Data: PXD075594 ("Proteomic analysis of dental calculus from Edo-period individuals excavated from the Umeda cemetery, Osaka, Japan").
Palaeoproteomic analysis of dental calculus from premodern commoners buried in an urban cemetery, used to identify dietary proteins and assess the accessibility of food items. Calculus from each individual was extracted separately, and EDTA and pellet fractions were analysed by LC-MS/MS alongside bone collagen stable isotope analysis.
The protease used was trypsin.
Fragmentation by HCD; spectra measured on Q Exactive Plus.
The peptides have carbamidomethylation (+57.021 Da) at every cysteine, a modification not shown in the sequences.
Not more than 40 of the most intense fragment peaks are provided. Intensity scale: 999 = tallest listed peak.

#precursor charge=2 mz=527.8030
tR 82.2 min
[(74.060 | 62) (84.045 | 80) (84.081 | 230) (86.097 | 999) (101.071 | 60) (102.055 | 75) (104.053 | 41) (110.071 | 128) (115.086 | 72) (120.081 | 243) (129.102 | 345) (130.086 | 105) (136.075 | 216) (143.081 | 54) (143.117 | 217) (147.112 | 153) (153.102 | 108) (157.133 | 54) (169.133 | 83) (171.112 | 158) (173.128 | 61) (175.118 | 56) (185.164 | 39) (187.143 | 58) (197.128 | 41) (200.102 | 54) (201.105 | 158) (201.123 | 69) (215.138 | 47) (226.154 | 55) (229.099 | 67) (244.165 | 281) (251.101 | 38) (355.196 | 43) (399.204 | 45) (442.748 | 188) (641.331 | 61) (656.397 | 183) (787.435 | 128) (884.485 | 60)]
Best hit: VAPMGLLQ[Deamidated]PK
Estimated confidence: very likely, 95%
Modified residues: deamidation on Q8 | Molecular formula: C48H83N11O13S | Calculated mass: 1053.5893 Da | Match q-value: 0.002 | Residues the ladder does not order: V1-A2, G5-Q8
Labelled peaks: imm(K-NH3) at 84.081; imm(L/I) at 86.097; imm(M) at 104.053; y1-H2O at 129.102; y1-NH3 at 130.086; a2 at 143.117; y1 at 147.112; b2-H2O at 153.102; b2 at 171.112; int PM-CO at 201.105; y2-H2O at 226.154; int PM at 229.099; y2 at 244.165; y3-H2O at 355.196; b4 at 399.204; y8²⁺ at 442.748; int PMGLLQ[Deamidated] at 641.331; y6 at 656.397; y7 at 787.435; y8 at 884.485